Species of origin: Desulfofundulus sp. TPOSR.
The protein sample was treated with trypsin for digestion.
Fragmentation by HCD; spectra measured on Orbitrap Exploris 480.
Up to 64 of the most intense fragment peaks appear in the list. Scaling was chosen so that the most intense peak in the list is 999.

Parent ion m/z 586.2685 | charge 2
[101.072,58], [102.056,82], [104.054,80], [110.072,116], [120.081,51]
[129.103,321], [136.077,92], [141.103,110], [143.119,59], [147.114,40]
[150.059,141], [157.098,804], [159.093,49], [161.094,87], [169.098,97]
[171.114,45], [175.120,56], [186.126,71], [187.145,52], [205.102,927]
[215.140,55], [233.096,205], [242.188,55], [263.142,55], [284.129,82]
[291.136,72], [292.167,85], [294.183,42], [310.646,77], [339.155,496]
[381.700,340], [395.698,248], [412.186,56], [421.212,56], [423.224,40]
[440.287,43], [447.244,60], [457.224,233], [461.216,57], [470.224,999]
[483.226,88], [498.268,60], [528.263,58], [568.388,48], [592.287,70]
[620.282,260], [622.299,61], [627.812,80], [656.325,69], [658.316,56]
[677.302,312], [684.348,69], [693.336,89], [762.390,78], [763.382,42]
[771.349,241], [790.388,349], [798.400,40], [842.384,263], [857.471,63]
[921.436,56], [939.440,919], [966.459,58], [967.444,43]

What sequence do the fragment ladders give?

The precursor m/z of 586.2685 at charge 2+ translates to a neutral mass of 1170.522 Da.

y ladder from the C-terminus, baseline water + proton = 19.018:
y1 150.059: +131.041 = M
y2 263.142: +113.083 = L/I
y4 457.224: +194.082 = possibly G + H (order not shown)
y5 528.263: +71.039 = A
y6 656.325: +128.062 = Q
y7 771.349: +115.024 = D
y8 842.384: +71.035 = A
y9 939.440: +97.056 = P
Difference between MH+ and the last y ion: 232.09 = possibly M + T (order not shown)

From these steps alone: [232.09 Da]PADQA[194.082 Da]LM. L stands for leucine or isoleucine, which have the same mass.

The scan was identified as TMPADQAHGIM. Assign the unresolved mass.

232.09 Da is TM, whose residues add up to 232.088.
194.082 Da is HG, whose residues add up to 194.080.
Calculated mass 1170.516 Da; observed 1170.522 Da.

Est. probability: 99%
What each peak is:
y1+ 150.06
y2+ 263.14
y4+ 457.22
y5+ 528.26
y6+ 656.33
y7+ 771.35
y8+ 842.38
y9+ 939.44
y9++ 470.22
b2+ 233.10
y9-H2O+ 921.44
y9-H2O++ 461.22
a2+ 205.10
int PA-CO 141.10
int GI-CO 143.12
int PA 169.10
int GI 171.11
int PADQ 412.19
int PADQA 483.23
int PADQAH 620.28
immonium Q 101.07
immonium M 104.05
immonium H 110.07